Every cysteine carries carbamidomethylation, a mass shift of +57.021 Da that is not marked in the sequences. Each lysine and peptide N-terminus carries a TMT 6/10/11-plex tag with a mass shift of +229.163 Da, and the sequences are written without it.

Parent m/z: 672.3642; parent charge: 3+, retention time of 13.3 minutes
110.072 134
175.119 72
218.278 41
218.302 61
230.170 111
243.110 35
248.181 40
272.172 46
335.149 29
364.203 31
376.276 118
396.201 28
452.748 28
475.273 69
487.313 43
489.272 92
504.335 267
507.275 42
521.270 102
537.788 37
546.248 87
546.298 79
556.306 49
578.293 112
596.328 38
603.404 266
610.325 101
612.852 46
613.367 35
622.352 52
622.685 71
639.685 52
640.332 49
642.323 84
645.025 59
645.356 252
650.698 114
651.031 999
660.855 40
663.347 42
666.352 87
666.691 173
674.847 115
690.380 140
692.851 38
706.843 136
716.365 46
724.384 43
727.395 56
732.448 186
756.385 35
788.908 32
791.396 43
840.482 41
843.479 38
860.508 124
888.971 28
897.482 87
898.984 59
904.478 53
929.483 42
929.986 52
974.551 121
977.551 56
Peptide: RM(ox)EELHNQEVQK
Conf.: firm
Other candidates: none in contention
PTMs: oxidation on M2; Calculated monoisotopic mass: 2014.0672 Da; Error: +1.8 ppm; Backbone bonds with an ion: 8 of 11; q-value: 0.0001; Precursor neutral mass: 2014.071 Da; Order taken from the database: R1-E4
Peak labels: 110.072 [immonium H], 230.170 [tag ion], 376.276 [y1], 396.201 [b4²⁺], 452.748 [b5²⁺], 487.313 [y2-NH3], 504.335 [y2], 521.270 [b6²⁺], 556.306 [y7²⁺], 578.293 [b7²⁺], 603.404 [y3], 612.852 [y8²⁺], 642.323 [b8²⁺], 651.031 [prec-CH4SO³⁺], 666.352 [prec-H2O³⁺], 666.691 [prec-NH3³⁺], 706.843 [b9²⁺], 727.395 [b4-CH4SO], 732.448 [y4], 756.385 [b10²⁺], 791.396 [b4], 840.482 [b5-CH4SO], 843.479 [y5-NH3], 860.508 [y5], 904.478 [b5], 974.551 [y6]

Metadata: The sample derives from Rattus norvegicus. Conditions of this sample: material: adenohypophysis; multiplexed conditions: negative control and GnRH (gonadorelin) treated. For digestion, trypsin was used. Data were collected with HCD fragmentation on Q Exactive HF.